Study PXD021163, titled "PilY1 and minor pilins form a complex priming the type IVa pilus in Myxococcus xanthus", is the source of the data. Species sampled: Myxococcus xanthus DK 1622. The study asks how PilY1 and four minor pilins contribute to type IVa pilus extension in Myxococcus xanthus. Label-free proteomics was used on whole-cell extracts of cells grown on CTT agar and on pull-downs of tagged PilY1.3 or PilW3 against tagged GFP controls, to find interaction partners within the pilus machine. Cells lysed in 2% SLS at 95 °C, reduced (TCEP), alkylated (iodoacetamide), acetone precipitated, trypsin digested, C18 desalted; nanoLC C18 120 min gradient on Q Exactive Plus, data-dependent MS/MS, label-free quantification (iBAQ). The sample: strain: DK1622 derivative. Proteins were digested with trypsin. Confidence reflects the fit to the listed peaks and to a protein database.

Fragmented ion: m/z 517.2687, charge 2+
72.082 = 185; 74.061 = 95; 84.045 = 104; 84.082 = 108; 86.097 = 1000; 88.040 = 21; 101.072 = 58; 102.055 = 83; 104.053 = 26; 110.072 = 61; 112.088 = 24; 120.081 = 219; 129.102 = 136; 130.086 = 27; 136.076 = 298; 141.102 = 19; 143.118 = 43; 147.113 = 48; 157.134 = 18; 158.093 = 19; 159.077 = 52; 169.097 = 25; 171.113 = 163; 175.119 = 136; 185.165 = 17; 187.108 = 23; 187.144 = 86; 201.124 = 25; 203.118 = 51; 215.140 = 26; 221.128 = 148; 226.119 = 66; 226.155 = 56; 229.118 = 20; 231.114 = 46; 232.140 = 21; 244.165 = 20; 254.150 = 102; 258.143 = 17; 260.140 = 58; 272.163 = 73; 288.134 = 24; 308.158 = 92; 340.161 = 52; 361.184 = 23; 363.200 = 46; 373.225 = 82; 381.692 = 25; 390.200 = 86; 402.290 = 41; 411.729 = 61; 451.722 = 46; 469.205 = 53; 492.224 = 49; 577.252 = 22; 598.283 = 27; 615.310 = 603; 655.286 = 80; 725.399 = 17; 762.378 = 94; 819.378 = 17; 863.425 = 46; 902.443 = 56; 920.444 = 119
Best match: IGTFPQNEK
How sure: 0.99
Mods: none | Elemental formula: C46H72N12O15 | Precursor mass error: -1.1 ppm | Backbone bonds with an ion: 6 of 8 | Protein: Dipeptidase (MXAN_6589, Q1CY13) | Taxon: Myxococcus xanthus | Observed mass: 1032.523 Da | Residues the ladder does not order: P5-Q6, N7-E8
Interpreted peaks: 74.06 = immonium T, 84.05 = immonium E-H2O, 84.08 = immonium K-NH3, 86.10 = immonium L/I, 101.07 = immonium Q, 102.06 = immonium E, 120.08 = immonium F, 129.10 = y1-H2O, 130.09 = y1-NH3, 143.12 = a2, 147.11 = y1, 159.08 = int. GT, 171.11 = b2, 226.12 = int. PQ, 244.17 = a3, 254.15 = b3-H2O, 258.14 = y2-H2O, 272.16 = b3, 308.16 = y5²⁺, 340.16 = int. PQN, 381.69 = y6²⁺, 390.20 = y3, 451.72 = y8-H2O²⁺, 469.21 = int. PQNE, 598.28 = y5-NH3, 615.31 = y5, 762.38 = y6, 863.43 = y7, 902.44 = y8-H2O, 920.44 = y8